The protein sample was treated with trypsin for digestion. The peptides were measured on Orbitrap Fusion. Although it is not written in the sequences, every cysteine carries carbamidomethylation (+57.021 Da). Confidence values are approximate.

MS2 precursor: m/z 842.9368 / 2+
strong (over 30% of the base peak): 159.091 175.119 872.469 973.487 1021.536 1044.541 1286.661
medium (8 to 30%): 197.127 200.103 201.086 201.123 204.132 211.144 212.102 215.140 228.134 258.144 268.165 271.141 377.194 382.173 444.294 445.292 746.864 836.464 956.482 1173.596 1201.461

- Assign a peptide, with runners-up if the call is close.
  QAAQLEATPGLLDAMR, 99%

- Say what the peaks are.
  - 175.119: y1 +R
- 377.194: y3 +AM
- 872.469: y8
- 1044.541: y10 +AT
- 1173.596: y11 +E
- 1286.661: y12 +L
- 200.103: b2 +QA
- 271.141: b3 +A
- 956.482: y9-NH3
- 382.173: b4-NH3
- 201.086: int. EA
- 268.165: int. PGL

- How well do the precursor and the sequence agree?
  Theoretical m/z = 842.9380, thus error = -1.4 ppm.

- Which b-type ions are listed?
  b2 and b3.

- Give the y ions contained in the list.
  y1, y3, y8, y10, y11 and y12.